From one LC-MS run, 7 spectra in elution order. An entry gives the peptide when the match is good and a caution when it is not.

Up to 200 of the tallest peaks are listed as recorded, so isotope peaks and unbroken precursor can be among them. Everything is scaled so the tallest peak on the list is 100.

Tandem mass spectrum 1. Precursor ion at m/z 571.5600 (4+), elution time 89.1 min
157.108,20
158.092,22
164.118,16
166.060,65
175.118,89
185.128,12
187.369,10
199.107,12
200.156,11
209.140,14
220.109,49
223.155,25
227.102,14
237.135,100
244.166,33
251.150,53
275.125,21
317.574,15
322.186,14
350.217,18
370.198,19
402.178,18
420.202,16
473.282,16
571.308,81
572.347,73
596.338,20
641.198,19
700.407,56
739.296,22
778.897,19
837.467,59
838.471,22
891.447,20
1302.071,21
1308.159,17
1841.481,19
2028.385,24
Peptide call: VHIHHPPEASVQIHQVAQVR picked at isotope +1 (moderate); or VHIHHPPEASVQ[+0.9840]IHQVAQVR (very low)
A deamidated peptide is hard to tell from a heavier isotope of the unmodified one.
Peak annotations, assuming the first: y1 at 175.118, y4 at 473.282, y6 at 700.407, y7 at 837.467, b2 at 237.135, b3 at 350.217, y1-H2O at 157.108, y1-NH3 at 158.092, a2 at 209.140, precursor^4 at 571.308, y7 iso1 at 838.471

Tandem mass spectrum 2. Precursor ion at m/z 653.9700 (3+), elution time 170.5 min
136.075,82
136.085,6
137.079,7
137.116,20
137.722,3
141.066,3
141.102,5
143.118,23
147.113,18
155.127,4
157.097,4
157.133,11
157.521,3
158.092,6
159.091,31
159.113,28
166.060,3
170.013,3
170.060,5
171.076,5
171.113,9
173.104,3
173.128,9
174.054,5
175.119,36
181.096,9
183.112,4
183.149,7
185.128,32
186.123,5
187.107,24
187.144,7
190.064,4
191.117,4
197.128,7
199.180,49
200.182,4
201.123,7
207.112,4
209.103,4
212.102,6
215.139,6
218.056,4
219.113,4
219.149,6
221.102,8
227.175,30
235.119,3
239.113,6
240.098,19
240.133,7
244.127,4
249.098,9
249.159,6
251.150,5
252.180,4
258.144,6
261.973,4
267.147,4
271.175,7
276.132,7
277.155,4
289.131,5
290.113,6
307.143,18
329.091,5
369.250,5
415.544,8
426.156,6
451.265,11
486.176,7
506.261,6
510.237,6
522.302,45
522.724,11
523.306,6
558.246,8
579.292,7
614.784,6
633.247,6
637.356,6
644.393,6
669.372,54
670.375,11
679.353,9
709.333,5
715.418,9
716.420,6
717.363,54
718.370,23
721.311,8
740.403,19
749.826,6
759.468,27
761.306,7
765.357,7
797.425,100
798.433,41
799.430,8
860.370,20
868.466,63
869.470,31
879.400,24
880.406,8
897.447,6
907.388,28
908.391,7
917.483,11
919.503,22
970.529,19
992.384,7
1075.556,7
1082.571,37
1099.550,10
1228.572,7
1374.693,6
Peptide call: VSC[+57.0215]THFQC[+57.0215]AAGAFAYLR picked at isotope +1 (high)
Calculated monoisotopic mass: 1957.8927 Da; Explained intensity: 39%
Peak annotations: y1 at 175.119, y3 at 451.265, y4 at 522.302, y5 at 669.372, y6 at 740.403, y7 at 797.425, y8 at 868.466, b2 at 187.107, b7 at 860.370, y1-NH3 at 158.092, y2-NH3 at 271.175, a2 at 159.113, internal GAF at 276.132, internal SC[+57.0215]TH at 486.176, immonium Y at 136.075, immonium Y iso1 at 137.079, y4 iso1 at 523.306, y5 iso1 at 670.375, y7 iso1 at 798.433, y7 iso2 at 799.430, y8 iso1 at 869.470

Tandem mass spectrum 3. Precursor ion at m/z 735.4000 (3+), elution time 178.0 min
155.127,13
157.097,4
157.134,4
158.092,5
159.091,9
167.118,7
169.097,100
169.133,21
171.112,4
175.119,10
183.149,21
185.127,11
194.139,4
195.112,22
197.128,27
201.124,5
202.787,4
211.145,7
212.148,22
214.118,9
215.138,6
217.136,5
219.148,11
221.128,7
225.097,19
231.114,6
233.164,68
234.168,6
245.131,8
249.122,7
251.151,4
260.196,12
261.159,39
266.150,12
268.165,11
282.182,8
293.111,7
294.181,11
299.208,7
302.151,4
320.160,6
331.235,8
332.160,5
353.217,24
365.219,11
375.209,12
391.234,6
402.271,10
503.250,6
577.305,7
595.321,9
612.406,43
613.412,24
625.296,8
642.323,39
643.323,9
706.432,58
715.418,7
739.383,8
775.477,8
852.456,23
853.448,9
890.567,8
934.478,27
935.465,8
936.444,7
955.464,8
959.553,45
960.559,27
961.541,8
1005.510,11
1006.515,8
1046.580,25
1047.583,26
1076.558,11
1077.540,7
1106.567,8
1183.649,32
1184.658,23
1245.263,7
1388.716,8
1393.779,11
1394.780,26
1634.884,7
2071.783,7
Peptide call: APPPVAYNPIHSPSYPLAALK picked at isotope +1 (moderate); or APPPVAYN[+0.9840]PIHSPSYPLAALK (very low)
A deamidated peptide is hard to tell from a heavier isotope of the unmodified one.
Peak annotations, assuming the first: y2 at 260.196, y3 at 331.235, y4 at 402.271, y6 at 612.406, y7 at 775.477, y9 at 959.553, y10 at 1046.580, y11 at 1183.649, y13 at 1393.779, b2 at 169.097, b3 at 266.150, internal PVA at 268.165, internal PLA at 282.182, internal PPV at 294.181, internal PLAA at 353.217, internal PPVA at 365.219, internal PPPV at 391.234, internal PPVAYN at 642.323, y6 iso1 at 613.412, internal PPVAYN iso1 at 643.323, y9 iso1 at 960.559, y10 iso1 at 1047.583, y11 iso1 at 1184.658, y13 iso1 at 1394.780

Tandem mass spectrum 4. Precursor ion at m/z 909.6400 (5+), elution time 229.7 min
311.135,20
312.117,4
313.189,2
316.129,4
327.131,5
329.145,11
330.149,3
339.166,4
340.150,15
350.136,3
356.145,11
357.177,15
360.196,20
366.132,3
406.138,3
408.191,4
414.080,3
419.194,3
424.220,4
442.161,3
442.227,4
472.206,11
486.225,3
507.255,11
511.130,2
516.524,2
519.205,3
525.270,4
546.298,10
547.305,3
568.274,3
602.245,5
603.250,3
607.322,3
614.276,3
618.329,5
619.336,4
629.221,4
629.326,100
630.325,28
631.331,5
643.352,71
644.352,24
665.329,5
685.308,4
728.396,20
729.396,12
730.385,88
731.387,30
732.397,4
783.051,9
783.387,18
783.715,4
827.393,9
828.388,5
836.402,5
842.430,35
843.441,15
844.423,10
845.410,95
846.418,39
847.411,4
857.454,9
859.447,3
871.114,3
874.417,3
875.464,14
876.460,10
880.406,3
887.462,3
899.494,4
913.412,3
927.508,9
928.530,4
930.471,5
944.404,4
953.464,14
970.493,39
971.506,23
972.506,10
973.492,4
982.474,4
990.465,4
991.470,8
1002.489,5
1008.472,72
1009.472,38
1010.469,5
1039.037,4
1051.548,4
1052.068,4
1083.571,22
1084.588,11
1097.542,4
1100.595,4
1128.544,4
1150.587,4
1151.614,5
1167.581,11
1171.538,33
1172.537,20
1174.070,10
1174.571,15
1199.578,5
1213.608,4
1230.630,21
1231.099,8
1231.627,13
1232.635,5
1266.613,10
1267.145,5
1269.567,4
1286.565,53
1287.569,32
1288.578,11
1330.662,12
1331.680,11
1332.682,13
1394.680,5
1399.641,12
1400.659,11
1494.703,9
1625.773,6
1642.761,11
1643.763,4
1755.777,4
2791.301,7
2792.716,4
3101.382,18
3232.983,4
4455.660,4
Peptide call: KHEAFESDLAAHQDRVEQIAAIAQELNELDYYDSPSVNAR picked at isotope +1 (moderate); or KHEAFESDLAAHQDRVEQIAAIAQ[+0.9840]ELNELDYYDSPSVNAR (very low)
Peak annotations, assuming the first: y3 at 360.196, y5 at 546.298, y6 at 643.352, y7 at 730.385, y8 at 845.410, y9 at 1008.472, y10 at 1171.538, y11 at 1286.565, y12 at 1399.641, b8 at 944.404, b10 at 1128.544, b11 at 1199.578, b17^2 at 982.474, b21^2 at 1174.070, b21^3 at 783.051, b22^2 at 1230.630, b23^3 at 844.423, b25^2 at 1394.680, y7-NH3^2 at 357.177, y8-H2O at 827.393, y9-H2O at 990.465, y25-NH3 at 2791.301, internal AQE-H2O at 311.135, internal QIA at 313.189, internal YY at 327.131, internal AQE at 329.145, internal YDS at 366.132, internal DYY at 442.161, internal EQIA at 442.227, internal NELD at 472.206, internal AQE iso1 at 330.149, y5 iso1 at 547.305, y6 iso1 at 644.352, y7 iso1 at 731.387, y7 iso2 at 732.397, b21^3 iso1 at 783.387, b21^3 iso2 at 783.715, y8 iso1 at 846.418, y9-H2O iso1 at 991.470, y9 iso1 at 1009.472, y9 iso2 at 1010.469, y10 iso1 at 1172.537, b21^2 iso1 at 1174.571, y11 iso1 at 1287.569, y11 iso2 at 1288.578

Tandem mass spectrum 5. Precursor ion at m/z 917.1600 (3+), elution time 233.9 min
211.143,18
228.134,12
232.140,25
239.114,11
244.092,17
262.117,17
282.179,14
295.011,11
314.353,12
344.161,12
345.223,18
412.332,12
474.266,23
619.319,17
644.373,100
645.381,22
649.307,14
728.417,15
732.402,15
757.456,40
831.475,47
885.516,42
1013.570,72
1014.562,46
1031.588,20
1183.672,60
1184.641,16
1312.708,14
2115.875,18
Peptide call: KGSQAFLVSIYNEQGIQQIGLELGR picked at isotope +1 (moderate); or KGSQAFLVSIYNEQ[+0.9840]GIQQIGLELGR (very low)
A deamidated peptide is hard to tell from a heavier isotope of the unmodified one.
Peak annotations, assuming the first: y2 at 232.140, y3 at 345.223, y4 at 474.266, y6 at 644.373, y7 at 757.456, y8 at 885.516, y9 at 1013.570, y11 at 1183.672, b6 at 619.319, b7 at 732.402, b8 at 831.475, b10 at 1031.588, internal NE at 244.092, y6 iso1 at 645.381

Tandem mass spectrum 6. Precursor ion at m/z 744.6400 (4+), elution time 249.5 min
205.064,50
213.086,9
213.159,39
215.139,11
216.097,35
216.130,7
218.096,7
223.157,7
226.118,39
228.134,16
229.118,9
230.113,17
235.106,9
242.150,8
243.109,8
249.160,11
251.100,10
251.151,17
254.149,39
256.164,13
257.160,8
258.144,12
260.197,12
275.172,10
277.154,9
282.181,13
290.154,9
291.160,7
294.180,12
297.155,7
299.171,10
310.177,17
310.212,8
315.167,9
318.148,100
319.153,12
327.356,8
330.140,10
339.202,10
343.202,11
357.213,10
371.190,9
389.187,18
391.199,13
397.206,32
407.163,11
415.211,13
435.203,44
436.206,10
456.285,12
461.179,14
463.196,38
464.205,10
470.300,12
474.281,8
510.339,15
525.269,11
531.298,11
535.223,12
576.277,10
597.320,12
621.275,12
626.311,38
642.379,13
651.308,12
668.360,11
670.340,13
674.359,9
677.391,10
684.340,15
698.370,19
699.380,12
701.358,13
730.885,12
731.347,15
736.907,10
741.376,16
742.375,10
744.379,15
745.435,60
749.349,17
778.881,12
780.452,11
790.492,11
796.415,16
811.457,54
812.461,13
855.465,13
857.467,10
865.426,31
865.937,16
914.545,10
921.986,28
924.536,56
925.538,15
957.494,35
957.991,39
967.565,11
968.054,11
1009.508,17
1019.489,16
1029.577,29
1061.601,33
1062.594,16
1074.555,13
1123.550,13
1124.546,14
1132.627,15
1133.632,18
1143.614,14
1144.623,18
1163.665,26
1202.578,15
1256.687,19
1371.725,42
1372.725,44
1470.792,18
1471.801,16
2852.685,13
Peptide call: GPDHQTILFNHGAVQNIAHLLTSLSYK picked at isotope +1 (moderate)
Peak annotations: y2 at 310.177, y3 at 397.206, y5 at 597.320, y5^2 at 299.171, y6 at 698.370, y7 at 811.457, y8 at 924.536, y9 at 1061.601, y9^2 at 531.298, y10 at 1132.627, b4 at 407.163, b5 at 535.223, b7 at 749.349, b9 at 1009.508, b10 at 1123.550, b16^2 at 865.426, b18^2 at 957.494, b19^3 at 684.340, y5-H2O^2 at 290.154, y13-NH3 at 1470.792, b7-H2O at 731.347, internal GAV at 228.134, y6 iso1 at 699.380, y7 iso1 at 812.461, y8 iso1 at 925.538, b18^2 iso1 at 957.991, b10 iso1 at 1124.546, y10 iso1 at 1133.632, y13-NH3 iso1 at 1471.801

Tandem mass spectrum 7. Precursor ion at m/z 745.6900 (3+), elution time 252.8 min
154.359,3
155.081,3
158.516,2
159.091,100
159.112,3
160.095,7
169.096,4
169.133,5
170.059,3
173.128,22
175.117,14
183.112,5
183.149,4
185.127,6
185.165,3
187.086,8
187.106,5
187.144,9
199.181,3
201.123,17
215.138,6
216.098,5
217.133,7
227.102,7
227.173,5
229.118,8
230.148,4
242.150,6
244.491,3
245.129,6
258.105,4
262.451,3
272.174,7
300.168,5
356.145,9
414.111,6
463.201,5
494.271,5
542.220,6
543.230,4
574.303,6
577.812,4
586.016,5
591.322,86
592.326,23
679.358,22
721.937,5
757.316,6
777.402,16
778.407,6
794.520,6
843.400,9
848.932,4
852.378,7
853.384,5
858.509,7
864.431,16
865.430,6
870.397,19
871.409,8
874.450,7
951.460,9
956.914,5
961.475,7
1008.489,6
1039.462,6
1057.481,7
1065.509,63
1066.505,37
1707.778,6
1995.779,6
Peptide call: LPEEWSQWLGGSSWPGYVR picked at isotope +1 (high)
Calculated monoisotopic mass: 2233.0593 Da; Explained intensity: 63%
Peak annotations: y1 at 175.117, y4 at 494.271, y5 at 591.322, y6 at 777.402, y7 at 864.431, y8 at 951.460, y9 at 1008.489, y10 at 1065.509, b7 at 870.397, y5-NH3 at 574.303, b7-H2O at 852.378, a2 at 183.149, internal PG at 155.081, internal SQ at 216.098, internal PE at 227.102, internal WL-CO at 272.174, internal WL at 300.168, internal PEE at 356.145, internal PEEW at 542.220, internal PEEWSQ at 757.316, immonium W at 159.091, immonium W iso1 at 160.095, y5 iso1 at 592.326, y6 iso1 at 778.407, b7-H2O iso1 at 853.384, y7 iso1 at 865.430, y10 iso1 at 1066.505

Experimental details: Sample: Homo sapiens. Recorded for this sample: material: eutopic endometrial stromal cells; method: SILAC spike-in standard, Q Exactive LC-MS/MS. Protease used: trypsin. Precursor fragmentation: HCD.